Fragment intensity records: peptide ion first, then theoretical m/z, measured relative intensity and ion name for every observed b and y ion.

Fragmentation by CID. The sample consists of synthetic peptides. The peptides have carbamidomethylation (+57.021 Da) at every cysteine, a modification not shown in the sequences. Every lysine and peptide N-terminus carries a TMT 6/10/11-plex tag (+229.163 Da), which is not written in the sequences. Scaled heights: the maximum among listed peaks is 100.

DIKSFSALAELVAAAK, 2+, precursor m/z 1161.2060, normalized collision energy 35
345.197	2	b1+
376.276	8	y1+
447.313	9	y2+
458.281	2	b2+
518.350	12	y3+
589.387	16	y4+
660.900	10	b8++
688.456	9	y5+
696.419	8	b9++
760.940	25	b10++
801.540	12	y6+
815.539	11	b3+
817.482	22	b11++
867.016	15	b12++
902.571	17	b4+
930.582	7	y7+
932.569	9	y14++
938.053	3	b14++
973.572	2	b15++
989.111	100	y15++
1001.619	14	y8+
1049.640	6	b5+
1114.703	9	y9+
1136.672	6	b6+
1185.740	7	y10+
1207.709	9	b7+
1272.772	9	y11+
1320.793	13	b8+
1391.830	8	b9+
1419.841	6	y12+
1506.873	12	y13+
1520.872	16	b10+
1633.957	11	b11+
1733.025	13	b12+
1804.062	9	b13+
1864.131	2	y14+
1875.099	7	b14+
1946.136	5	b15+
1977.215	2	y15+

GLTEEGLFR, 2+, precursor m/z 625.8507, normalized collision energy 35
287.192	13	b1+
322.187	3	y2+
400.276	21	b2+
435.271	1	y3+
492.293	100	y4+
501.323	17	b3+
621.336	29	y5+
630.366	15	b4+
750.378	7	y6+
759.409	71	b5+
816.430	35	b6+
851.426	19	y7+
929.514	57	b7+
964.510	9	y8+
1076.583	30	b8+

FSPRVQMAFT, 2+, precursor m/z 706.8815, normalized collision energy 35
267.134	2	y2+
377.239	8	b1+
408.750	1	b5++
464.271	15	b2+
472.779	8	b6++
475.250	2	y8++
538.300	11	b7++
561.323	1	b3+
573.818	60	b8++
597.270	3	y5+
647.352	100	b9++
696.339	1	y6+
717.424	1	b4+
816.493	2	b5+
852.440	3	y7+
944.552	3	b6+
949.492	10	y8+
1036.524	19	y9+
1075.592	3	b7+
1146.629	13	b8+
1293.698	2	b9+

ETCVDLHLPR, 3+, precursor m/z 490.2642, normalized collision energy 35
175.119	6	y1+
261.661	43	y4++
272.172	25	y2+
318.203	100	y5++
359.213	2	b1+
375.716	16	y6++
385.256	49	y3+
425.251	3	y7++
460.260	7	b2+
522.315	37	y4+
620.291	18	b3+
635.399	8	y5+
719.360	3	b4+
750.426	8	y6+
834.386	37	b5+
947.471	8	b6+

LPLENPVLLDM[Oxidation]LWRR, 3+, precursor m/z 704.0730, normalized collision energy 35
315.695	8	y4++
343.254	23	b1+
389.213	46	y5++
553.391	8	b3+
682.434	23	b4+
714.893	8	y11++
796.477	15	b5+
884.482	100	y14++
968.550	15	b14++
1333.793	23	b10+

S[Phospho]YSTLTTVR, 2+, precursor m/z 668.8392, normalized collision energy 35
274.187	11	y2+
345.711	2	y6++
375.235	18	y3+
397.169	51	b1+
470.759	3	y8++
476.283	43	y4+
560.232	2	b2+
589.367	72	y5+
647.264	31	b3+
690.414	34	y6+
748.312	2	b4+
777.446	29	y7+
861.396	4	b5+
940.510	100	y8+
962.443	1	b6+
1063.491	16	b7+
1162.559	5	b8+

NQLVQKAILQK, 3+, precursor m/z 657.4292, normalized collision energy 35
376.276	18	y1+
401.273	6	y5++
472.272	26	b2+
504.334	29	y2+
585.356	51	b3+
617.418	43	y3+
620.893	100	b7++
643.932	1	y7++
677.435	65	b8++
730.502	24	y4+
733.977	39	b9++
798.006	16	b10++
801.540	18	y5+
1240.778	2	b7+

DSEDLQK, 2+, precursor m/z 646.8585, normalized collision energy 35
345.197	19	b1+
376.276	26	y1+
432.229	6	b2+
504.334	12	y2+
561.272	17	b3+
617.418	99	y3+
676.299	100	b4+
732.445	20	y4+
789.383	14	b5+
861.488	7	y5+
917.441	17	b6+
948.520	22	y6+

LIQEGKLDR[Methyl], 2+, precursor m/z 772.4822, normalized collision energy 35
304.162	1	y2+
343.254	18	b1+
416.266	3	y5++
417.246	2	y3+
456.338	13	b2+
564.363	4	b6++
584.397	8	b3+
601.359	6	y8++
620.905	5	b7++
678.419	100	b8++
713.440	25	b4+
831.525	23	y5+
960.568	5	y6+
1088.626	9	y7+
1127.719	5	b6+
1201.710	15	y8+
1240.803	2	b7+
1355.830	58	b8+

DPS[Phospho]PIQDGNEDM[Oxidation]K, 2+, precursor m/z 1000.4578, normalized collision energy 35
345.197	79	b1+
376.276	11	y1+
442.250	2	b2+
523.311	30	y2+
527.240	1	y7++
591.269	1	y8++
609.248	5	b3+
638.338	6	y3+
696.337	3	y10++
767.381	4	y4+
779.837	14	y11++
819.385	14	b5+
828.363	21	y12++
881.424	3	y5+
938.445	100	y6+
947.444	15	b6+
1053.472	19	y7+
1062.471	58	b7+
1119.492	2	b8+
1181.531	7	y8+
1233.535	2	b9+
1362.578	4	b10+
1391.667	76	y10+
1477.604	18	b11+
1558.666	26	y11+
1624.640	2	b12+
1655.719	56	y12+

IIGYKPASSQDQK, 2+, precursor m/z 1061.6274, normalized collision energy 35
343.254	6	b1+
376.276	22	y1+
456.338	10	b2+
496.764	3	y7++
504.334	32	y2+
513.360	5	b3+
565.871	3	b6++
601.389	5	b7++
619.361	10	y3+
644.905	2	b8++
676.423	13	b4+
723.919	5	y9++
747.420	5	y4+
752.450	6	b10++
805.451	11	y10++
809.964	36	b11++
834.452	27	y5+
890.504	36	y12++
921.484	5	y6+
992.521	16	y7+
1033.681	100	b5+
1089.574	81	y8+
1201.771	2	b7+
1288.803	5	b8+
1446.832	10	y9+
1503.894	10	b10+
1609.895	2	y10+
1618.921	63	b11+
1666.917	21	y11+
1746.979	2	b12+
1780.000	6	y12+

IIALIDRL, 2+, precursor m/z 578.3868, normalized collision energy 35
288.203	51	y2+
315.203	15	y5++
343.254	28	b1+
403.230	3	y3+
456.338	20	b2+
512.839	45	b7++
516.314	5	y4+
527.375	25	b3+
629.398	9	y5+
640.460	46	b4+
700.435	31	y6+
753.544	31	b5+
813.519	64	y7+
868.570	100	b6+